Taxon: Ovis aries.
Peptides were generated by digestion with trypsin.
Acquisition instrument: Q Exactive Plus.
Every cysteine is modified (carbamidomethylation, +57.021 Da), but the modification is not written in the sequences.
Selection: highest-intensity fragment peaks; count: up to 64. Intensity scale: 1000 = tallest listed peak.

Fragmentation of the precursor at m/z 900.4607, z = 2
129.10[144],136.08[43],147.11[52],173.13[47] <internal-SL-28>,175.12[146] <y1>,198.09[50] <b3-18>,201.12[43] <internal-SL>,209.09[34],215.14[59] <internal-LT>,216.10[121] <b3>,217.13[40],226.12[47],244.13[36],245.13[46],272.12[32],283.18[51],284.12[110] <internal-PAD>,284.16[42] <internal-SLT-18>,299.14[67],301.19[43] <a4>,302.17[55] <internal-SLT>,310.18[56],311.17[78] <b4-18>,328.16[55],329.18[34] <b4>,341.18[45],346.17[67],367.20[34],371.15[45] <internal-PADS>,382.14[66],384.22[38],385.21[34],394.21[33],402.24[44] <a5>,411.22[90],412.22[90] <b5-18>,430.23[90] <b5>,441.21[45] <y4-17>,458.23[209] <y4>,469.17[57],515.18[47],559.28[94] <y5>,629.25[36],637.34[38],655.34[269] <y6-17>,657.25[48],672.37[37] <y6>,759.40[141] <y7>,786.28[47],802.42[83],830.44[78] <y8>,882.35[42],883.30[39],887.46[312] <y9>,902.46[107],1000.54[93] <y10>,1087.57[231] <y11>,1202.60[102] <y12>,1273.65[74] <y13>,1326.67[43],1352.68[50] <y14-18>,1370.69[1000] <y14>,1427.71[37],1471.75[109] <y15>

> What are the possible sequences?
GASLTPADSLGASLTPADR
Est. probability: 99%
Other contenders: nothing close

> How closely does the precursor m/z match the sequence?
By calculation the m/z is 900.4603, which means an error of +0.4 ppm.

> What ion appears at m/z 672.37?
The peak at m/z 672.37 comes from y6, that is, the last 6 residues (LTPADR), charge 1+.

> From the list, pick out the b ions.
b3, b4 and b5.

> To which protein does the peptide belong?
Uncharacterized protein (IQCN, A0AC11ESG5), residues 3285 to 3303.